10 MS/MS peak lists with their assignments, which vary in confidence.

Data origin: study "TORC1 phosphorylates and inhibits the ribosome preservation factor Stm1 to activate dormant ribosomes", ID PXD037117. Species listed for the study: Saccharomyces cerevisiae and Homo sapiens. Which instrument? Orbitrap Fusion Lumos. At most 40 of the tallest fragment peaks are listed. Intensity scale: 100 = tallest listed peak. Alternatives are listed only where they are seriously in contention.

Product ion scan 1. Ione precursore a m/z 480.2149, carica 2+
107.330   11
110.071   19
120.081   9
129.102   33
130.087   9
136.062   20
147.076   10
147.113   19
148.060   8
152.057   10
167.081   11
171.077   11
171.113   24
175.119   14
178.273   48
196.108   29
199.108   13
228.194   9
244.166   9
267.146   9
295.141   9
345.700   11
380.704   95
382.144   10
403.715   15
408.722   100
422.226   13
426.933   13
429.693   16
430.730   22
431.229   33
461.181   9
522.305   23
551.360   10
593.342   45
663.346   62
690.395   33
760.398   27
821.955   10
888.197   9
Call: unassigned
Measured neutral mass: 958.415 Da

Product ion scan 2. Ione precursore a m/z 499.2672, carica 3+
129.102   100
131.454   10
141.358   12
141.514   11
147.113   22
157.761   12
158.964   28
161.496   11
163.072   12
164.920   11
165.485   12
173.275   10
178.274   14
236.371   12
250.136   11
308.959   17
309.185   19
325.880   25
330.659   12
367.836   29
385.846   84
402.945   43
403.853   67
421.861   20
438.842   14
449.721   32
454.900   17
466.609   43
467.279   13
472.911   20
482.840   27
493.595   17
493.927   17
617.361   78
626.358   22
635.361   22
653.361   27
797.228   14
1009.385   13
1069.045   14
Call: none found
Measured neutral mass: 1494.780 Da

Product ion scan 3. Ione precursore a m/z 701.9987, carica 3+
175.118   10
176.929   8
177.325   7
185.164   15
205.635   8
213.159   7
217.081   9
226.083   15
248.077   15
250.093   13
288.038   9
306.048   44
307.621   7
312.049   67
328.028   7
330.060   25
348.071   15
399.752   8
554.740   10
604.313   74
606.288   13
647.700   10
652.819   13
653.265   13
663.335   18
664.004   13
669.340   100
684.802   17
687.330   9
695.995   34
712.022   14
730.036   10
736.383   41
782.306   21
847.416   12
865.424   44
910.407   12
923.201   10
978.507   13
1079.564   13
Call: no peptide assigned
Measured neutral mass: 2102.974 Da

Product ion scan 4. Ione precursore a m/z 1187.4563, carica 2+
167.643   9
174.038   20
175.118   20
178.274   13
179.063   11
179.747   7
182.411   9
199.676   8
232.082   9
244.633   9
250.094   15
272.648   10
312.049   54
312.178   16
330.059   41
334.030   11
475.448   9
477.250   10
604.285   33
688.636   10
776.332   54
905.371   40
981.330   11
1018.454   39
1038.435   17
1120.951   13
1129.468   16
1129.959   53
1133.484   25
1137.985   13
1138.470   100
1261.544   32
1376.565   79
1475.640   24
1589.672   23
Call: S[Phospho]NEGESTNVDQDIEGDEYHR (moderate); or SNEGES[Phospho]TNVDQDIEGDEYHR (very low); or SNEGEST[Phospho]NVDQDIEGDEYHR (very low)
Measured neutral mass: 2372.898 Da
Fragment annotation for the leading candidate: y1 at 175.118, y2 at 312.178, y4 at 604.285, y6 at 776.332, y7 at 905.371, b9-NH3 at 981.330, y8 at 1018.454, y18-NH3^2 at 1038.435, y9 at 1133.484, prec-H3PO4^2 at 1138.470, y10 at 1261.544, y11 at 1376.565, y12 at 1475.640, y13 at 1589.672

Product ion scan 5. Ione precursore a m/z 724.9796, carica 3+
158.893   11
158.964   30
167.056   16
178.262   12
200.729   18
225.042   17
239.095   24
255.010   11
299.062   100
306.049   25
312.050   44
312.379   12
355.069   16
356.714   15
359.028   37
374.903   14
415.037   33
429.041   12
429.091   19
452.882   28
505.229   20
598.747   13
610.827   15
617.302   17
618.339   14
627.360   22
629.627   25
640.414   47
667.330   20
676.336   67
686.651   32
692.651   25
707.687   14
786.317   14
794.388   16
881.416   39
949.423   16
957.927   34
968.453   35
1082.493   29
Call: unassigned
Measured neutral mass: 2171.917 Da

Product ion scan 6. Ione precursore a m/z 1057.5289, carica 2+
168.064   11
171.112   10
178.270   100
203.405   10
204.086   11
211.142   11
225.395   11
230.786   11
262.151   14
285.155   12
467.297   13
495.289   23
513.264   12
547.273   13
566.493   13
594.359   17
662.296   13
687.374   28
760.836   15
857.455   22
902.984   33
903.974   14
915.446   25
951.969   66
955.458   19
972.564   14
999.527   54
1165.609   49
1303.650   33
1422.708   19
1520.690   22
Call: not identified
Measured neutral mass: 2113.043 Da

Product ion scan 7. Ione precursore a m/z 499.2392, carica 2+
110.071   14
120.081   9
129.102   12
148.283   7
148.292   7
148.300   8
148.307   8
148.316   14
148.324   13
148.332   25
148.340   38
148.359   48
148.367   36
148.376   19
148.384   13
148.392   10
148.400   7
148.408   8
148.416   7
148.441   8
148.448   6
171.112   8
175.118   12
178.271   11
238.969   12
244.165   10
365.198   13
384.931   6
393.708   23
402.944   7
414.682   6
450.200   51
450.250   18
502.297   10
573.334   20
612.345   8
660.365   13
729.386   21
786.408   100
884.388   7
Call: IGS[Phospho]SADVIR (high)
Measured neutral mass: 996.464 Da
Fragment annotation: b2 at 171.112, y1 at 175.118, y7-H3PO4^2 at 365.198, y8-H3PO4^2 at 393.708, prec-H3PO4^2 at 450.250, y4 at 502.297, y5 at 573.334, y6 at 660.365, y7-H3PO4 at 729.386, y8-H3PO4 at 786.408, y8 at 884.388

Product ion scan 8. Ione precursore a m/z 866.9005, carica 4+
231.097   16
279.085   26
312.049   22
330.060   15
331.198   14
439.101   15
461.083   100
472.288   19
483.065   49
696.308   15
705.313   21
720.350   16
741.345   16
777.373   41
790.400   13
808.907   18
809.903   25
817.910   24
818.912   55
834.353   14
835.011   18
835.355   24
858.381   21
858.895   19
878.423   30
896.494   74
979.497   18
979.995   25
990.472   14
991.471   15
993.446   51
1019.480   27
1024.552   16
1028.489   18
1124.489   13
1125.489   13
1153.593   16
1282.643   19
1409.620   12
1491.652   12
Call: unassigned
Measured neutral mass: 3463.573 Da

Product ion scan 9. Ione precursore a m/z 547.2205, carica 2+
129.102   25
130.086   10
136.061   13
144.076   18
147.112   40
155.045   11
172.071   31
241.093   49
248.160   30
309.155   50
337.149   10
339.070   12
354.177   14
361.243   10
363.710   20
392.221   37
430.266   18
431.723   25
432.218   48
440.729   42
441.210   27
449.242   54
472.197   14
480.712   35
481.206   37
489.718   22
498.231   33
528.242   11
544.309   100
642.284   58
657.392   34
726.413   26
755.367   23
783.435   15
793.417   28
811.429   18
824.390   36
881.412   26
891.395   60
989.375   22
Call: NGS[Phospho]INS[Phospho]LTK (very high)
Measured neutral mass: 1092.426 Da
Fragment annotation: y1-H2O at 129.102, y1-NH3 at 130.086, a2 at 144.076, y1 at 147.112, b2-NH3 at 155.045, b2 at 172.071, b3-H3PO4 at 241.093, y2 at 248.160, b3 at 339.070, b4-H3PO4 at 354.177, y3 at 361.243, y4-H3PO4 at 430.266, y8-H3PO4^2 at 441.210, prec-H3PO4^2 at 498.231, y4 at 528.242, y5-H3PO4 at 544.309, y5 at 642.284, y6-H3PO4 at 657.392, y6 at 755.367, y7-H3PO4 at 824.390, y8-H3PO4 at 881.412

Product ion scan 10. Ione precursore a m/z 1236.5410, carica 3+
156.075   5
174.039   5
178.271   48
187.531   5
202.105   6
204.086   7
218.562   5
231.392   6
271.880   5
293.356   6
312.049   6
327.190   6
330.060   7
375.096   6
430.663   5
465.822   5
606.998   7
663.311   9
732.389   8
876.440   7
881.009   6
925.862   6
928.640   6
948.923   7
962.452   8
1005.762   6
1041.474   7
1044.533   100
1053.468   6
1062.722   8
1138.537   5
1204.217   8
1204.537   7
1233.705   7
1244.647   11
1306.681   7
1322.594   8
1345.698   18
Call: not identified
Measured neutral mass: 3706.601 Da